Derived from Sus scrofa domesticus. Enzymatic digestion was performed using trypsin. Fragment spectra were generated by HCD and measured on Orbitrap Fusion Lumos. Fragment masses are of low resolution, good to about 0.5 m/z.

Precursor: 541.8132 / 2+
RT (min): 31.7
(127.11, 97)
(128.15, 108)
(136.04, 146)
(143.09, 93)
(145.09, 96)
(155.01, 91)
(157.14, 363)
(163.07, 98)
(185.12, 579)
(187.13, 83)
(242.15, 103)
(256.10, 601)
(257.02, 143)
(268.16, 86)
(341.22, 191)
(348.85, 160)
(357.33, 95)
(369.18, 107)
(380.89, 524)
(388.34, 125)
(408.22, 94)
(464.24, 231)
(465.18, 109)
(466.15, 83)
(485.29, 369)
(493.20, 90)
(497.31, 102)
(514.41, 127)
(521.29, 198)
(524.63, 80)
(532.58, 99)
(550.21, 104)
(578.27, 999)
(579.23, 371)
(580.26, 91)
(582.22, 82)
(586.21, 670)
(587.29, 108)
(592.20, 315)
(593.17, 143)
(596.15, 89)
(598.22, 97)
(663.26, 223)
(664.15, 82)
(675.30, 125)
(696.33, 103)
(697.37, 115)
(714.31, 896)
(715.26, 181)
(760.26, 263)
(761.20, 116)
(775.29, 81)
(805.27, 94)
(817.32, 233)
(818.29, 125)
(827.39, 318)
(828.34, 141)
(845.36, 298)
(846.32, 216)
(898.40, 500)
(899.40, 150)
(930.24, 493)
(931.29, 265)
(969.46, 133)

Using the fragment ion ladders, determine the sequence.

The precursor's neutral mass is 1081.612 Da, given m/z 541.8132 and charge 2+.

In the y series, reading runs from the C-terminus and begins at water plus a proton (19.018):
y? 485.29: +466.27 = a stretch that the mass alone does not identify
y? 586.21: +100.92 = T
y? 714.31: +128.10 = K/Q
y? 827.39: +113.08 = L/I
y? 898.40: +71.01 = A
y? 969.46: +71.06 = A
Gap between the last y ion and the whole peptide (MH+): 113.16 = L/I

b ladder (N-terminus first), start = proton (1.007):
b? 256.10: +255.09 = a gap (could be R + V, in either order)
b? 369.18: +113.08 = L/I
b? 497.31: +128.13 = K/Q
b? 598.22: +100.91 = T
Beyond the last b ion, up to the whole peptide (MH+, less water): 466.39 = a stretch that the mass alone does not identify

Reading, N- to C-terminus: LAAL(K/Q)T[gap 466.27] (unresolved stretches are given as masses). L is written for L/I.

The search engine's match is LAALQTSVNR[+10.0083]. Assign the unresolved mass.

466.27 = SVNR[+10.0083] (calculated 466.253)
Total: 1081.612 Da calculated, 1081.612 Da from the precursor.

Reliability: 99%
Peak assignments:
157.14	a2
185.12	y1 or b2
256.10	b3
341.22	a4
369.18	b4
485.29	y4
497.31	b5
586.21	y5
587.29	y5 13C
598.22	b6
696.33	y6-H2O
714.31	y6
715.26	y6 13C
827.39	y7
828.34	y7 13C
898.40	y8
899.40	y8 13C
969.46	y9